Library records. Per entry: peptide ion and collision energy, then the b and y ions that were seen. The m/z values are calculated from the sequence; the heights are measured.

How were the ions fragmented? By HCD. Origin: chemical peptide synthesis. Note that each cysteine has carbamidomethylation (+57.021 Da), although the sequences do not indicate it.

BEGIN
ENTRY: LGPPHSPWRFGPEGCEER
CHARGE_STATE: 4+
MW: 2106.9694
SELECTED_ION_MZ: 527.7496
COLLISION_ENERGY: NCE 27
| mz | rel. int. | label |
| :--- | :--- | :--- |
| 171.113 | 155 | b2 |
| 175.119 | 27 | y1 |
| 251.642 | 15 | b5^2+ |
| 268.166 | 16 | b3 |
| 295.158 | 52 | b6^2+ |
| 297.121 | 23 | y4^2+ |
| 304.162 | 61 | y2 |
| 325.632 | 22 | y5^2+ |
| 433.204 | 79 | y3 |
| 438.679 | 13 | y7^2+ |
| 502.277 | 14 | b5 |
| 505.921 | 16 | b14^3+ |
| 507.230 | 82 | y12^3+ |
| 536.240 | 12 | y13^3+ |
| 581.927 | 56 | y14^3+ |
| 588.309 | 25 | b10^2+ |
| 589.309 | 21 | b6 |
| 593.235 | 25 | y4 |
| 614.278 | 92 | y15^3+ |
| 616.820 | 21 | b11^2+ |
| 618.775 | 10 | y10^2+ |
| 646.629 | 834 | y16^3+ |
| 650.256 | 80 | y5 |
| 665.636 | 999 | y17^3+ |
| 686.362 | 363 | b7 |
| 711.815 | 13 | y11^2+ |
| 729.867 | 36 | b13^2+ |
| 758.378 | 26 | b14^2+ |
| 760.341 | 213 | y12^2+ |
| 803.857 | 111 | y13^2+ |
| 872.386 | 54 | y14^2+ |
| 920.913 | 138 | y15^2+ |
END

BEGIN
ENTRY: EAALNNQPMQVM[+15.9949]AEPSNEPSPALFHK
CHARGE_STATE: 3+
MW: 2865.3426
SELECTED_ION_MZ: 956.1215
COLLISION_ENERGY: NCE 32
| mz | rel. int. | label |
| :--- | :--- | :--- |
| 201.087 | 268 | b2 |
| 272.124 | 483 | b3 |
| 284.172 | 222 | y2 |
| 356.711 | 45 | y6^2+ |
| 385.208 | 77 | b4 |
| 431.240 | 195 | y3 |
| 448.753 | 45 | y8^2+ |
| 499.251 | 54 | b5 |
| 513.274 | 30 | y9^2+ |
| 544.324 | 62 | y4 |
| 615.361 | 25 | y5 |
| 662.338 | 320 | y12^2+ |
| 712.414 | 342 | y6 |
| 741.353 | 160 | b7 |
| 799.446 | 71 | y7 |
| 835.896 | 37 | y15^2+ |
| 896.499 | 863 | y8 |
| 969.446 | 45 | b9 |
| 1025.542 | 75 | y9 |
| 1063.506 | 316 | y19^2+ |
| 1097.504 | 43 | b10 |
| 1139.584 | 113 | y10 |
| 1196.573 | 65 | b11 |
| 1226.616 | 102 | y11 |
| 1241.578 | 29 | y22^2+ |
| 1323.669 | 999 | y12 |
| 1452.712 | 95 | y13 |
| 1523.749 | 114 | y14 |
| 1670.784 | 53 | y15 |
END

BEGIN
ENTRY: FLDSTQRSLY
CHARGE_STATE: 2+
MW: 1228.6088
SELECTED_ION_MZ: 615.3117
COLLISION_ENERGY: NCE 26
| mz | rel. int. | label |
| :--- | :--- | :--- |
| 182.081 | 179 | y1 |
| 261.160 | 386 | b2 |
| 295.165 | 46 | y2 |
| 376.187 | 180 | b3 |
| 382.197 | 8 | y3 |
| 384.206 | 4 | y6^2+ |
| 424.717 | 20 | b7^2+ |
| 427.722 | 4 | y7^2+ |
| 463.219 | 32 | b4 |
| 468.233 | 131 | b8^2+ |
| 524.775 | 127 | b9^2+ |
| 538.298 | 75 | y4 |
| 541.777 | 34 | y9^2+ |
| 564.266 | 13 | b5 |
| 666.357 | 121 | y5 |
| 692.325 | 15 | b6 |
| 767.405 | 132 | y6 |
| 848.426 | 42 | b7 |
| 854.437 | 259 | y7 |
| 935.458 | 114 | b8 |
| 969.464 | 999 | y8 |
| 1048.542 | 136 | b9 |
| 1082.548 | 83 | y9 |
END

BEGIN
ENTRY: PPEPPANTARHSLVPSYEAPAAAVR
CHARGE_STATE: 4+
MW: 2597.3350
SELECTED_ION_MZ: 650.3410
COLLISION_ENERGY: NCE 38
| mz | rel. int. | label |
| :--- | :--- | :--- |
| 175.119 | 121 | y1 |
| 195.113 | 49 | b2 |
| 274.187 | 20 | y2 |
| 292.679 | 268 | y6^2+ |
| 324.155 | 210 | b3 |
| 328.198 | 32 | y7^2+ |
| 345.224 | 48 | y3 |
| 416.262 | 170 | y4 |
| 419.211 | 60 | b12^3+ |
| 421.208 | 26 | b4 |
| 456.905 | 31 | b13^3+ |
| 487.299 | 256 | y5 |
| 489.928 | 28 | b14^3+ |
| 516.267 | 24 | b10^2+ |
| 523.279 | 87 | y15^3+ |
| 551.290 | 11 | b16^3+ |
| 566.293 | 18 | y11^2+ |
| 584.352 | 999 | y6 |
| 584.797 | 46 | b11^2+ |
| 589.298 | 17 | b6 |
| 628.313 | 163 | b12^2+ |
| 655.389 | 334 | y7 |
| 672.370 | 16 | y13^2+ |
| 684.855 | 402 | b13^2+ |
| 703.341 | 10 | b7 |
| 734.389 | 531 | b14^2+ |
| 782.915 | 12 | b15^2+ |
| 784.431 | 172 | y8 |
| 826.431 | 122 | b16^2+ |
| 907.963 | 40 | b17^2+ |
| 947.495 | 65 | y9 |
| 948.508 | 41 | y18^2+ |
| 972.484 | 45 | b18^2+ |
| 1031.527 | 11 | b10 |
| 1034.526 | 71 | y10 |
| 1131.579 | 76 | y11 |
| 1467.770 | 14 | b14 |
END

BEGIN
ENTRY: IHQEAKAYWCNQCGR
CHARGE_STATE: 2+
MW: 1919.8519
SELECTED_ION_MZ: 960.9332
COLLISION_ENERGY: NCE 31
| mz | rel. int. | label |
| :--- | :--- | :--- |
| 175.119 | 60 | y1 |
| 232.140 | 52 | y2 |
| 251.150 | 833 | b2 |
| 379.209 | 498 | b3 |
| 392.171 | 66 | y3 |
| 508.251 | 292 | b4 |
| 520.230 | 35 | y4 |
| 579.289 | 280 | b5 |
| 634.273 | 118 | y5 |
| 671.793 | 64 | y10^2+ |
| 778.421 | 185 | b7 |
| 794.303 | 245 | y6 |
| 835.862 | 476 | y13^2+ |
| 904.391 | 999 | y14^2+ |
| 941.484 | 143 | b8 |
| 980.383 | 568 | y7 |
| 1127.563 | 72 | b9 |
| 1143.446 | 667 | y8 |
| 1214.483 | 962 | y9 |
| 1342.578 | 426 | y10 |
| 1413.615 | 367 | y11 |
| 1542.658 | 448 | y12 |
| 1670.716 | 389 | y13 |
END

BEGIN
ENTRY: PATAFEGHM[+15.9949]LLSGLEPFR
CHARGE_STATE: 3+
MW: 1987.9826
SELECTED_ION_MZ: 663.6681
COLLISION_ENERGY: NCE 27
| mz | rel. int. | label |
| :--- | :--- | :--- |
| 169.097 | 671 | b2 |
| 175.119 | 66 | y1 |
| 210.124 | 11 | y3^2+ |
| 270.145 | 281 | b3 |
| 322.187 | 7 | y2 |
| 331.187 | 14 | y5^2+ |
| 341.182 | 151 | b4 |
| 403.214 | 32 | y7^2+ |
| 406.190 | 188 | b8^2+ |
| 419.240 | 427 | y3 |
| 459.756 | 18 | y8^2+ |
| 479.708 | 598 | b9^2+ |
| 488.250 | 47 | b5 |
| 536.250 | 631 | b10^2+ |
| 548.283 | 193 | y4 |
| 589.816 | 30 | y10^2+ |
| 592.792 | 249 | b11^2+ |
| 617.293 | 61 | b6 |
| 636.308 | 210 | b12^2+ |
| 658.345 | 349 | y11^2+ |
| 661.367 | 101 | y5 |
| 664.819 | 73 | b13^2+ |
| 674.314 | 22 | b7 |
| 686.856 | 169 | y12^2+ |
| 718.388 | 404 | y6 |
| 721.361 | 30 | b14^2+ |
| 751.377 | 134 | y13^2+ |
| 785.882 | 38 | b15^2+ |
| 805.420 | 999 | y7 |
| 811.373 | 56 | b8 |
| 824.911 | 362 | y14^2+ |
| 860.430 | 274 | y15^2+ |
| 910.954 | 951 | y16^2+ |
| 918.504 | 314 | y8 |
| 946.472 | 413 | y17^2+ |
| 958.409 | 16 | b9 |
| 1031.588 | 194 | y9 |
| 1071.493 | 49 | b10 |
| 1178.624 | 67 | y10 |
| 1184.577 | 26 | b11 |
| 1271.609 | 10 | b12 |
| 1328.630 | 10 | b13 |
| 1372.704 | 15 | y12 |
END

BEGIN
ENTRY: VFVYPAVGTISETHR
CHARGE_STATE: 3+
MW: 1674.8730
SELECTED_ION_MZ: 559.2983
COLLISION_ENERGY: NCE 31
| mz | rel. int. | label |
| :--- | :--- | :--- |
| 175.119 | 23 | y1 |
| 207.116 | 82 | y3^2+ |
| 247.144 | 510 | b2 |
| 346.213 | 113 | b3 |
| 413.226 | 62 | y3 |
| 422.220 | 15 | y7^2+ |
| 450.730 | 38 | y8^2+ |
| 500.265 | 94 | y9^2+ |
| 535.783 | 40 | y10^2+ |
| 542.268 | 44 | y4 |
| 584.309 | 999 | y11^2+ |
| 629.300 | 268 | y5 |
| 665.841 | 406 | y12^2+ |
| 715.375 | 19 | y13^2+ |
| 742.384 | 119 | y6 |
| 833.456 | 76 | b8 |
| 843.432 | 96 | y7 |
| 900.453 | 454 | y8 |
| 999.522 | 200 | y9 |
| 1070.559 | 99 | y10 |
| 1167.612 | 152 | y11 |
END

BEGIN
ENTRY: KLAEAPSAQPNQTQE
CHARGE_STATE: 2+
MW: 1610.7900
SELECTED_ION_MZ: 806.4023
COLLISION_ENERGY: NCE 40
| mz | rel. int. | label |
| :--- | :--- | :--- |
| 148.060 | 99 | y1 |
| 242.186 | 109 | b2 |
| 276.119 | 364 | y2 |
| 313.223 | 178 | b3 |
| 377.167 | 235 | y3 |
| 442.266 | 213 | b4 |
| 513.303 | 821 | b5 |
| 697.388 | 164 | b7 |
| 716.321 | 470 | y6 |
| 768.425 | 347 | b8 |
| 896.484 | 999 | b9 |
END

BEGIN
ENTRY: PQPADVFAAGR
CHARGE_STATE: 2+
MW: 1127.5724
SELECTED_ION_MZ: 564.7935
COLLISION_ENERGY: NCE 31
| mz | rel. int. | label |
| :--- | :--- | :--- |
| 175.119 | 41 | y1 |
| 226.119 | 575 | b2 |
| 232.140 | 9 | y2 |
| 303.178 | 17 | y3 |
| 374.215 | 27 | y4 |
| 452.238 | 139 | y9^2+ |
| 509.235 | 14 | b5 |
| 521.283 | 75 | y5 |
| 608.304 | 6 | b6 |
| 620.352 | 92 | y6 |
| 735.378 | 60 | y7 |
| 806.416 | 51 | y8 |
| 903.468 | 999 | y9 |
| 1031.527 | 14 | y10 |
END